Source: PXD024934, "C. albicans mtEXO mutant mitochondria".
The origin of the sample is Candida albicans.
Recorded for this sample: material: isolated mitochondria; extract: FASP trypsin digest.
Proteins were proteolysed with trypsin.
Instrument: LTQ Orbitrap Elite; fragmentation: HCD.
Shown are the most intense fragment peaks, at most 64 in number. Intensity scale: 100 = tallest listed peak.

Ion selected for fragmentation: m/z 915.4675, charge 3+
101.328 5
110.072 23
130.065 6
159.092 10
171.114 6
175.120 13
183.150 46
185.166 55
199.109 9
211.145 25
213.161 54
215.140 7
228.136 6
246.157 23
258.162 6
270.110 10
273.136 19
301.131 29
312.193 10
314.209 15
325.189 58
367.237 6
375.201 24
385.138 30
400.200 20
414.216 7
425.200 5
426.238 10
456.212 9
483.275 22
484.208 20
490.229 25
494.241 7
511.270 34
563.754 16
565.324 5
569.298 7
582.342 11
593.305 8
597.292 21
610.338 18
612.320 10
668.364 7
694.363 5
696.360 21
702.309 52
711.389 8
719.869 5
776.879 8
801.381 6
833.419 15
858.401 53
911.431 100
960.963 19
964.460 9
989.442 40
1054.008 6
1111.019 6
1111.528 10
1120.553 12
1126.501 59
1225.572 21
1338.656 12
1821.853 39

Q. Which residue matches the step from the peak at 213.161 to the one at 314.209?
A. With a residue mass of 101.048, threonine (T) matches the gap of 101.048.

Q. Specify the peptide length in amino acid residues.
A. Peptide length = 25 residues.

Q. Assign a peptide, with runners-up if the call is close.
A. VITPINWVPGDDVLVHMGVPDDEAR 99%

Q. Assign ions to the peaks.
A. imm. H (110.072), imm. W (159.092), internal-TP-CO (171.114), y1 (175.120), internal-PI-CO (183.150), a2 (185.166), internal-TP (199.109), internal-PI (211.145), b2 (213.161), internal-IT (215.140), internal-IN (228.136), y2 (246.157), internal-PGD (270.110), internal-NW-CO (273.136), internal-NW (301.131), internal-ITP (312.193), b3 (314.209), internal-PIN (325.189), y3 (375.201), internal-PGDD (385.138), internal-NWV (400.200), internal-INW (414.216), internal-VHMG (425.200), internal-TPIN (426.238), internal-PGDDV (484.208), y4 (490.229), internal-PINW (511.270), y10²⁺ (563.754), internal-PGDDVL (597.292), internal-PINWV (610.338), y6 (702.309), y14²⁺ (776.879), y7 (801.381), y8 (858.401), y17²⁺ (911.431), y18²⁺ (960.963), y9 (989.442), y19²⁺ (1054.008), y20²⁺ (1111.019), y20²⁺ isotope (1111.528), y10 (1126.501), y11 (1225.572), y12 (1338.656), y17 (1821.853)

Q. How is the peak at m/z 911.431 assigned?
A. m/z 911.431 corresponds to y17²⁺, i.e. the last 17 residues (PGDDVLVHMGVPDDEAR), charge 2+.

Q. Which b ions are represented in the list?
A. b2 and b3.

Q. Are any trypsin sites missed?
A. Missed cleavages: none.

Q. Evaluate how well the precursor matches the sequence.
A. Calculated m/z 915.4619 implies an error of +6.1 ppm.